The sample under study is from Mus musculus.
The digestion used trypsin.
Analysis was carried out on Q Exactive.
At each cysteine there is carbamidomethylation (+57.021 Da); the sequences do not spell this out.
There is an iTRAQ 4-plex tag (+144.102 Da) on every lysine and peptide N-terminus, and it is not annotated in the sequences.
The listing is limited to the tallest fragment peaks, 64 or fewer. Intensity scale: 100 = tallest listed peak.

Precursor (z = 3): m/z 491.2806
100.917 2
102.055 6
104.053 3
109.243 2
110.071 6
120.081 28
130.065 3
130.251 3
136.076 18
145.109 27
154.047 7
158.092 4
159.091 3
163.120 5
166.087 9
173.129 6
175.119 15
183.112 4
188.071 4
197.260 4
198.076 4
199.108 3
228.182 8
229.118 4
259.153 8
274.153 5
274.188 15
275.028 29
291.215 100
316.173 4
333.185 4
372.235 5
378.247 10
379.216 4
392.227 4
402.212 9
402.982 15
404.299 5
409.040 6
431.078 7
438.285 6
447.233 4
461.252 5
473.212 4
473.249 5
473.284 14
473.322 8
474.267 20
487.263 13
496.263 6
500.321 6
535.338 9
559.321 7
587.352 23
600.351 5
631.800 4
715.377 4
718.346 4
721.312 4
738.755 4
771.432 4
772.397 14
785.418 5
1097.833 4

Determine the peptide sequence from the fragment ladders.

The 3+ precursor at m/z 491.2806 corresponds to a neutral mass of 1470.820 Da.

The y series goes from the C-terminus, and its starting value is water plus a proton (19.018):
y1 175.119: +156.101 = R
y2 274.188: +99.069 = V
y4 474.267: +200.079 = a mass that would fit A + E
y5 587.352: +113.085 = L/I
Delta mass, final y ion to intact peptide (MH+): 884.48 = a gap (residues unknown)

b ladder, starting at 1.007 for a proton, read from the N-terminus:
b1 259.153: +258.146 = N with the terminal +144.10
b2 372.235: +113.082 = L/I
b3 487.263: +115.028 = D
b4 600.351: +113.088 = L/I
b5 715.377: +115.026 = D
b6 772.397: +57.020 = G

Joining the ladders at b 772.397 and y 587.352: 113.09 = L/I

These singly charged ions give only part of the sequence: NLDLDGLL<gap 200.079>VR. Read L as L or I.

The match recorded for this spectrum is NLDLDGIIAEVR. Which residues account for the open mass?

200.079: AE, 200.080 by calculation
The whole peptide comes to 1470.816 Da, against 1470.820 measured.

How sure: 99%
Identified fragments:
Imm-E	102.055
whole tag	145.109
y1-17	158.092
y1	175.119
b1	259.153
y2	274.188
b2	372.235
y4	474.267
b3	487.263
y5	587.352
b4	600.351
b5	715.377
b6	772.397